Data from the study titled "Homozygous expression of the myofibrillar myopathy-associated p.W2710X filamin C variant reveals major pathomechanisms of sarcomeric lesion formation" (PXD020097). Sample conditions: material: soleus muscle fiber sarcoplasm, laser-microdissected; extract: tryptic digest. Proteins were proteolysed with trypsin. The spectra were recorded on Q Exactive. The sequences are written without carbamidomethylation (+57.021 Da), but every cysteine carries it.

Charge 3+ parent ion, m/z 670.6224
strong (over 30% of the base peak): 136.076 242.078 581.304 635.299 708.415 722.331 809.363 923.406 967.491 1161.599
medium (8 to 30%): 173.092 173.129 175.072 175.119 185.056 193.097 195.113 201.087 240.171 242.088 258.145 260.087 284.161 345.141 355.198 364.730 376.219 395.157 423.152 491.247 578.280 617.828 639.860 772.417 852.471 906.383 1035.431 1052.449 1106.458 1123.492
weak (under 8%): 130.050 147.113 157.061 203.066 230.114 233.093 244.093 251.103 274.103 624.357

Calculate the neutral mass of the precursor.
2008.845 Da. Working: subtract the proton mass 1.00728 from the m/z, then multiply by 3.

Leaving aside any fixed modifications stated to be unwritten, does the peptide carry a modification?
Modifications to report: none.

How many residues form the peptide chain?
19 amino acid residues.

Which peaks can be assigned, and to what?
147.11 = y1 +K | 376.22 = y3 +TQ | 491.25 = y4 +D | 578.28 = y5 +S | 635.30 = y6 +G | 722.33 = y7 +S | 809.36 = y8 +S | 923.41 = y9 +N | 1052.45 = y10 +E | 1123.49 = y11 +A | 203.07 = b2 +DS | 260.09 = b3 +G | 423.15 = b4 +Y | 258.15 = y2-NH3 | 906.38 = y9-NH3 | 1035.43 = y10-NH3 | 1106.46 = y11-NH3 | 185.06 = b2-H2O | 242.08 = b3-H2O | 175.07 = a2 | 395.16 = a4 | 173.09 = int(TA) | 201.09 = int(AE) | 230.11 = int(TQ) | 233.09 = int(YS-H2O) | 244.09 = int(EN) | 251.10 = int(YS) | 345.14 = int(DTQ) | 136.08 = immonium Y

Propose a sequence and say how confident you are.
DSGYYSLTAENSSGSDTQK
Conf.: high